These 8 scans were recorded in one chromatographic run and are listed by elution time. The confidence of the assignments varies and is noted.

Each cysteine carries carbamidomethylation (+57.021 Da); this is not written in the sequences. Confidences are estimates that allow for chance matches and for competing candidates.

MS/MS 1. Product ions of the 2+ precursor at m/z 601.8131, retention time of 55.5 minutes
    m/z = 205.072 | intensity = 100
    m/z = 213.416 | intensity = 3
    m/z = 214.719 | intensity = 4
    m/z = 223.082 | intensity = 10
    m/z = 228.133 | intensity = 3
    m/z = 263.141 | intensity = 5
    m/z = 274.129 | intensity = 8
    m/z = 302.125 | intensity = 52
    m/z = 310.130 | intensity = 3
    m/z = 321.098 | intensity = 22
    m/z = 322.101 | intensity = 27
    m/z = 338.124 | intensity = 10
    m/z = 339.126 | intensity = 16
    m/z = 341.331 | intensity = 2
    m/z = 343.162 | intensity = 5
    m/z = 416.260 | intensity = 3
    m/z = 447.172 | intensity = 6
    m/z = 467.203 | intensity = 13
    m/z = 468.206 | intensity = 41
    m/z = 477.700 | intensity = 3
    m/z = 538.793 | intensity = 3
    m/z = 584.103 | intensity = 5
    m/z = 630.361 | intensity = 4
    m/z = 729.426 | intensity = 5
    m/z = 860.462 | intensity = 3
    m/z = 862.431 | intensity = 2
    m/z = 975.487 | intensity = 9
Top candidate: GK[+42.0106]DMVVDIQR
Assignment confidence: 85%
Other candidates: [+42.0106]-GKDMVVDIQR, probability 5%
Fragment matches, taking the likeliest candidate:
    m/z = 205.072 | intensity = 100 | id = n/a
    m/z = 213.416 | intensity = 3 | id = n/a
    m/z = 214.719 | intensity = 4 | id = n/a
    m/z = 223.082 | intensity = 10 | id = n/a
    m/z = 228.133 | intensity = 3 | id = b2
    m/z = 263.141 | intensity = 5 | id = n/a
    m/z = 274.129 | intensity = 8 | id = n/a
    m/z = 302.125 | intensity = 52 | id = n/a
    m/z = 310.130 | intensity = 3 | id = n/a
    m/z = 321.098 | intensity = 22 | id = n/a
    m/z = 322.101 | intensity = 27 | id = n/a
    m/z = 338.124 | intensity = 10 | id = n/a
    m/z = 339.126 | intensity = 16 | id = n/a
    m/z = 341.331 | intensity = 2 | id = n/a
    m/z = 343.162 | intensity = 5 | id = b3
    m/z = 416.260 | intensity = 3 | id = y3
    m/z = 447.172 | intensity = 6 | id = n/a
    m/z = 467.203 | intensity = 13 | id = n/a
    m/z = 468.206 | intensity = 41 | id = n/a
    m/z = 477.700 | intensity = 3 | id = n/a
    m/z = 538.793 | intensity = 3 | id = n/a
    m/z = 584.103 | intensity = 5 | id = n/a
    m/z = 630.361 | intensity = 4 | id = y5
    m/z = 729.426 | intensity = 5 | id = y6
    m/z = 860.462 | intensity = 3 | id = y7
    m/z = 862.431 | intensity = 2 | id = n/a
    m/z = 975.487 | intensity = 9 | id = y8

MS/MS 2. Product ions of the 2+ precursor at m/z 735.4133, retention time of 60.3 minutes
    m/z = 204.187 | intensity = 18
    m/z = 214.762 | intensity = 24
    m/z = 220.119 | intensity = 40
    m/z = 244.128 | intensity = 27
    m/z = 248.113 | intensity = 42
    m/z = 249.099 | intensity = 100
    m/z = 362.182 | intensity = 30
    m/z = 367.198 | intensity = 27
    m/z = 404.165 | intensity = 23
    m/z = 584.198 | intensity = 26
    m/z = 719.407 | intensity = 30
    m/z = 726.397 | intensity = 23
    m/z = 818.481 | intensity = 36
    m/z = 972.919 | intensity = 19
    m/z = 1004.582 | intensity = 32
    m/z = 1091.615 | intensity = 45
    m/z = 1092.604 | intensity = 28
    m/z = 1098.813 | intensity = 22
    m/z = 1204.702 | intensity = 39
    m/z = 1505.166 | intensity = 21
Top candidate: QHLSSVVFIK[+42.0106]NR
Assignment confidence: 90%
Other candidates: none close
Fragment matches:
    m/z = 204.187 | intensity = 18 | id = n/a
    m/z = 214.762 | intensity = 24 | id = n/a
    m/z = 220.119 | intensity = 40 | id = n/a
    m/z = 244.128 | intensity = 27 | id = n/a
    m/z = 248.113 | intensity = 42 | id = b2-H2O
    m/z = 249.099 | intensity = 100 | id = b2-NH3
    m/z = 362.182 | intensity = 30 | id = b3-NH3
    m/z = 367.198 | intensity = 27 | id = b7-H2O++
    m/z = 404.165 | intensity = 23 | id = n/a
    m/z = 584.198 | intensity = 26 | id = n/a
    m/z = 719.407 | intensity = 30 | id = y5
    m/z = 726.397 | intensity = 23 | id = precursor-H2O++
    m/z = 818.481 | intensity = 36 | id = y6
    m/z = 972.919 | intensity = 19 | id = n/a
    m/z = 1004.582 | intensity = 32 | id = y8
    m/z = 1091.615 | intensity = 45 | id = y9
    m/z = 1092.604 | intensity = 28 | id = n/a
    m/z = 1098.813 | intensity = 22 | id = n/a
    m/z = 1204.702 | intensity = 39 | id = y10
    m/z = 1505.166 | intensity = 21 | id = n/a

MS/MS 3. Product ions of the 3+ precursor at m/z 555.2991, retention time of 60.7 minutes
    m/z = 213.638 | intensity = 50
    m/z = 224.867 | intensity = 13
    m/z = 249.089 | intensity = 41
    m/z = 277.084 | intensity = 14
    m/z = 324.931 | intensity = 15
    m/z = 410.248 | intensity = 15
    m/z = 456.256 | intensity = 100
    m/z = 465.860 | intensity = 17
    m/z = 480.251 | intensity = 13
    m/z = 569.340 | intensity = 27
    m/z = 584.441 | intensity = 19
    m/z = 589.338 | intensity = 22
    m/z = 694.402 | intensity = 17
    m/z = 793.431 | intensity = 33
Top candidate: M[+15.9949]EPITK[+42.0106]ISHIPPSR
Assignment confidence: 90%
Other candidates: none close
Fragment matches:
    m/z = 213.638 | intensity = 50 | id = n/a
    m/z = 224.867 | intensity = 13 | id = n/a
    m/z = 249.089 | intensity = 41 | id = a2
    m/z = 277.084 | intensity = 14 | id = b2
    m/z = 324.931 | intensity = 15 | id = n/a
    m/z = 410.248 | intensity = 15 | id = n/a
    m/z = 456.256 | intensity = 100 | id = y4
    m/z = 465.860 | intensity = 17 | id = n/a
    m/z = 480.251 | intensity = 13 | id = n/a
    m/z = 569.340 | intensity = 27 | id = y5
    m/z = 584.441 | intensity = 19 | id = n/a
    m/z = 589.338 | intensity = 22 | id = y10++
    m/z = 694.402 | intensity = 17 | id = y12++
    m/z = 793.431 | intensity = 33 | id = y7

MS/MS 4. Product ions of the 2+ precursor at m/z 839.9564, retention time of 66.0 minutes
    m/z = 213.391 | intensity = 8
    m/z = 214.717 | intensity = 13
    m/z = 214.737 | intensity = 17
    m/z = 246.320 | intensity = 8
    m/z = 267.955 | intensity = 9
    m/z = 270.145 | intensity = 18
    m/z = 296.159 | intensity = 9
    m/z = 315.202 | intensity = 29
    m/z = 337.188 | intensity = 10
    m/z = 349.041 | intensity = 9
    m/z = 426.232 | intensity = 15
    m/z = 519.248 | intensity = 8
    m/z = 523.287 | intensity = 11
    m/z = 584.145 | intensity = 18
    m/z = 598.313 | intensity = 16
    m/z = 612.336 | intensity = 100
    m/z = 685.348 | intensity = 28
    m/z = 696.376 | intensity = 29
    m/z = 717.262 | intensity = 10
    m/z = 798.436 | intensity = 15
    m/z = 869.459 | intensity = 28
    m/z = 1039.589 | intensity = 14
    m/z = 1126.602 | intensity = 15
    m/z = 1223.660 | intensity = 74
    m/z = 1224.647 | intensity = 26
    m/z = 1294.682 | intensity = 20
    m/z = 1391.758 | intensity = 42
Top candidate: SSLPAPSK[+42.0106]ALSGPEPAK
Assignment confidence: 99%
Other candidates: none close
Fragment matches:
    m/z = 213.391 | intensity = 8 | id = n/a
    m/z = 214.717 | intensity = 13 | id = n/a
    m/z = 214.737 | intensity = 17 | id = n/a
    m/z = 246.320 | intensity = 8 | id = n/a
    m/z = 267.955 | intensity = 9 | id = n/a
    m/z = 270.145 | intensity = 18 | id = b3-H2O
    m/z = 296.159 | intensity = 9 | id = n/a
    m/z = 315.202 | intensity = 29 | id = y3
    m/z = 337.188 | intensity = 10 | id = n/a
    m/z = 349.041 | intensity = 9 | id = n/a
    m/z = 426.232 | intensity = 15 | id = y4-H2O
    m/z = 519.248 | intensity = 8 | id = n/a
    m/z = 523.287 | intensity = 11 | id = y5-H2O
    m/z = 584.145 | intensity = 18 | id = n/a
    m/z = 598.313 | intensity = 16 | id = y6
    m/z = 612.336 | intensity = 100 | id = y12++
    m/z = 685.348 | intensity = 28 | id = y7
    m/z = 696.376 | intensity = 29 | id = y14++
    m/z = 717.262 | intensity = 10 | id = n/a
    m/z = 798.436 | intensity = 15 | id = y8
    m/z = 869.459 | intensity = 28 | id = y9
    m/z = 1039.589 | intensity = 14 | id = y10
    m/z = 1126.602 | intensity = 15 | id = y11
    m/z = 1223.660 | intensity = 74 | id = y12
    m/z = 1224.647 | intensity = 26 | id = n/a
    m/z = 1294.682 | intensity = 20 | id = y13
    m/z = 1391.758 | intensity = 42 | id = y14

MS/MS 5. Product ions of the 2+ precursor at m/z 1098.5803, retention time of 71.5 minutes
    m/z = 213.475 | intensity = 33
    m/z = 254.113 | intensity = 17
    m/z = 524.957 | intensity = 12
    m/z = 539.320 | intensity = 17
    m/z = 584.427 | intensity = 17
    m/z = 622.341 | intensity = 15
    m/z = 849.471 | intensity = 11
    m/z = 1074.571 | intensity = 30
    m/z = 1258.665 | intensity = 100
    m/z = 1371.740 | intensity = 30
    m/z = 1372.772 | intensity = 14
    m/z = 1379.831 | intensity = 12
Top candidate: GAPSSPATGVLPSPQGK[+42.0106]STSLSK
Assignment confidence: 60%
Other candidates: anything else, probability 40%
Fragment matches:
    m/z = 213.475 | intensity = 33 | id = n/a
    m/z = 254.113 | intensity = 17 | id = n/a
    m/z = 524.957 | intensity = 12 | id = n/a
    m/z = 539.320 | intensity = 17 | id = PATGVL internal
    m/z = 584.427 | intensity = 17 | id = n/a
    m/z = 622.341 | intensity = 15 | id = y6
    m/z = 849.471 | intensity = 11 | id = y8
    m/z = 1074.571 | intensity = 30 | id = y10
    m/z = 1258.665 | intensity = 100 | id = y12
    m/z = 1371.740 | intensity = 30 | id = y13
    m/z = 1372.772 | intensity = 14 | id = n/a
    m/z = 1379.831 | intensity = 12 | id = n/a

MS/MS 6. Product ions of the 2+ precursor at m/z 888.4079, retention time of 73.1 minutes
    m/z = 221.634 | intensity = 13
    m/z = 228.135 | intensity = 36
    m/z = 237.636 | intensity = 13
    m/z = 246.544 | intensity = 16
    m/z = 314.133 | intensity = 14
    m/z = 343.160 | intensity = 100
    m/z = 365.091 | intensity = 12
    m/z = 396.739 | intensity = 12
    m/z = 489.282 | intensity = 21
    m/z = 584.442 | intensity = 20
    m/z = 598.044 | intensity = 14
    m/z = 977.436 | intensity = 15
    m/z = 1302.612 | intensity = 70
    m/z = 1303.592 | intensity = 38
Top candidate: GK[+42.0106]DMPDLNDCVSINR
Assignment confidence: 90%
Other candidates: none close
Fragment matches:
    m/z = 221.634 | intensity = 13 | id = n/a
    m/z = 228.135 | intensity = 36 | id = b2
    m/z = 237.636 | intensity = 13 | id = n/a
    m/z = 246.544 | intensity = 16 | id = n/a
    m/z = 314.133 | intensity = 14 | id = n/a
    m/z = 343.160 | intensity = 100 | id = b3
    m/z = 365.091 | intensity = 12 | id = n/a
    m/z = 396.739 | intensity = 12 | id = n/a
    m/z = 489.282 | intensity = 21 | id = y4
    m/z = 584.442 | intensity = 20 | id = n/a
    m/z = 598.044 | intensity = 14 | id = n/a
    m/z = 977.436 | intensity = 15 | id = y8
    m/z = 1302.612 | intensity = 70 | id = y11
    m/z = 1303.592 | intensity = 38 | id = n/a

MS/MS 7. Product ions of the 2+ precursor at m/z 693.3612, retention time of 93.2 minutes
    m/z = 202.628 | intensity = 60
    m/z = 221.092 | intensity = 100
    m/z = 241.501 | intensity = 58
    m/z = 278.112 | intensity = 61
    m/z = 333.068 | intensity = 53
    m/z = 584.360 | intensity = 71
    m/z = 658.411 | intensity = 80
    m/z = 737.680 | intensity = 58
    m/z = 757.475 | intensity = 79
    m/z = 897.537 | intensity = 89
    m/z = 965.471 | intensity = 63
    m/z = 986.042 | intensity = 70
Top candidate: GYGFGM[+15.9949]VK[+42.0106]IDLK
Assignment confidence: 85%
Other candidates: anything else, probability 15%
Fragment matches:
    m/z = 202.628 | intensity = 60 | id = n/a
    m/z = 221.092 | intensity = 100 | id = b2
    m/z = 241.501 | intensity = 58 | id = n/a
    m/z = 278.112 | intensity = 61 | id = b3
    m/z = 333.068 | intensity = 53 | id = n/a
    m/z = 584.360 | intensity = 71 | id = n/a
    m/z = 658.411 | intensity = 80 | id = y5
    m/z = 737.680 | intensity = 58 | id = n/a
    m/z = 757.475 | intensity = 79 | id = y6
    m/z = 897.537 | intensity = 89 | id = y8-CH4SO
    m/z = 965.471 | intensity = 63 | id = n/a
    m/z = 986.042 | intensity = 70 | id = n/a

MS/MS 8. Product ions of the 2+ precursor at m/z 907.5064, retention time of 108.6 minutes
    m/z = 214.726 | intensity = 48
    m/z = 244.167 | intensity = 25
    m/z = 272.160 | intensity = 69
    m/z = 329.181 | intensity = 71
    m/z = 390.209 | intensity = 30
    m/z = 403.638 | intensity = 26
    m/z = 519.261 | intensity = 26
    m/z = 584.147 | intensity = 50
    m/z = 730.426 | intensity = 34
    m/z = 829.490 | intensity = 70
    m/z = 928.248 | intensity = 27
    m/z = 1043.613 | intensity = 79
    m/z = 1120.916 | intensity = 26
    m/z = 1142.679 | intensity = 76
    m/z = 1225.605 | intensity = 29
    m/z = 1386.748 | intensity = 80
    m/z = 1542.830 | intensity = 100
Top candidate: TK[+42.0106]GVDEVTIVNILTNR
Assignment confidence: 99%
Other candidates: none close
Fragment matches:
    m/z = 214.726 | intensity = 48 | id = n/a
    m/z = 244.167 | intensity = 25 | id = a2
    m/z = 272.160 | intensity = 69 | id = b2
    m/z = 329.181 | intensity = 71 | id = b3
    m/z = 390.209 | intensity = 30 | id = y3
    m/z = 403.638 | intensity = 26 | id = n/a
    m/z = 519.261 | intensity = 26 | id = n/a
    m/z = 584.147 | intensity = 50 | id = n/a
    m/z = 730.426 | intensity = 34 | id = y6
    m/z = 829.490 | intensity = 70 | id = y7
    m/z = 928.248 | intensity = 27 | id = n/a
    m/z = 1043.613 | intensity = 79 | id = y9
    m/z = 1120.916 | intensity = 26 | id = n/a
    m/z = 1142.679 | intensity = 76 | id = y10
    m/z = 1225.605 | intensity = 29 | id = n/a
    m/z = 1386.748 | intensity = 80 | id = y12
    m/z = 1542.830 | intensity = 100 | id = y14

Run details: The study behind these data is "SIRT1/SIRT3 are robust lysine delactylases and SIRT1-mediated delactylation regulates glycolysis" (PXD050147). The sample was taken from Homo sapiens. Sample conditions: strain: HepG2; material: cells; health: hepatoblastoma; genotype: wild type; extract: lysine acetylation peptide enrichment (pan anti-Kac). Peptides were generated by digestion with trypsin. Acquired on Q Exactive HF with HCD.